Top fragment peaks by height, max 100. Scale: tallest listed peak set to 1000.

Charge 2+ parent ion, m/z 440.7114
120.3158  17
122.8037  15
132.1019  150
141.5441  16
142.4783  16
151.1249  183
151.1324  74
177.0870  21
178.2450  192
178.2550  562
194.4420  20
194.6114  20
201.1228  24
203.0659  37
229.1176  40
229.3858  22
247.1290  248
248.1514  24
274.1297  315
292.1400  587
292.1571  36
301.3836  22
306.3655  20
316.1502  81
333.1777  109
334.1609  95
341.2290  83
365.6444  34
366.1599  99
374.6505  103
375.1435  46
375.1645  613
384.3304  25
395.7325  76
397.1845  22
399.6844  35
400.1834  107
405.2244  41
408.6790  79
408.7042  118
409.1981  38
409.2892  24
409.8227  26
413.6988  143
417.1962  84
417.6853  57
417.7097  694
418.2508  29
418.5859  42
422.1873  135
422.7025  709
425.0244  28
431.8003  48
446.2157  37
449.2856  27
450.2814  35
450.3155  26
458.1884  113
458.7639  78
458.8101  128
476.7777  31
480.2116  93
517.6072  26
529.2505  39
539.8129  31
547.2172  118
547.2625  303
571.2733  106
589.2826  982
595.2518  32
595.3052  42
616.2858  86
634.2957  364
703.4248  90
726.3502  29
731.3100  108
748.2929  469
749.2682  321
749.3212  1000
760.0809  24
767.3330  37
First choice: GPHPGTSDL
How sure: 0.99
Chemical formula: C37H57N11O14; Theoretical neutral mass: 879.4086 Da; Precursor error: -0.5 ppm; Share of listed intensity explained: 46%; Source protein: Proline and serine-rich protein 1 (PROSER1, Q86XN7); Neutral mass: 879.408 Da; Order not shown by the fragments: G1-H3, P4-G5
Labelled peaks:
  132.1019 y1
  203.0659 SD internal
  229.1176 y2-H2O
  247.1290 y2
  292.1400 b3
  316.1502 y3-H2O
  334.1609 y3
  366.1599 b8-H2O^2+
  375.1645 b8^2+
  417.1962 y4-H2O
  446.2157 b5
  458.1884 PGTSD internal
  529.2505 b6-H2O
  547.2625 b6
  571.2733 y6-H2O
  589.2826 y6
  616.2858 b7-H2O
  634.2957 b7
  731.3100 b8-H2O
  749.3212 b8
Probably co-isolated: SPSGAM(+15.99)SNL/2 at m/z 440.20, with y3 333.1777, b5 400.1834, y4 480.2116, b6 547.2172, b8 748.2929

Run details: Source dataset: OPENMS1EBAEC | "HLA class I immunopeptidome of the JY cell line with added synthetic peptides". The specimen is from Homo sapiens. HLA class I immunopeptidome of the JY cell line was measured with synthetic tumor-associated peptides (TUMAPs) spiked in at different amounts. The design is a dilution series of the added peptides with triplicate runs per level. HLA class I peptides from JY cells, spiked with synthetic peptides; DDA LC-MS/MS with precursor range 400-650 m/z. Conditions of this sample: strain: JY cell line. A protease was not used on the sample before the peptides were measured. MS2 fragmentation method: CID.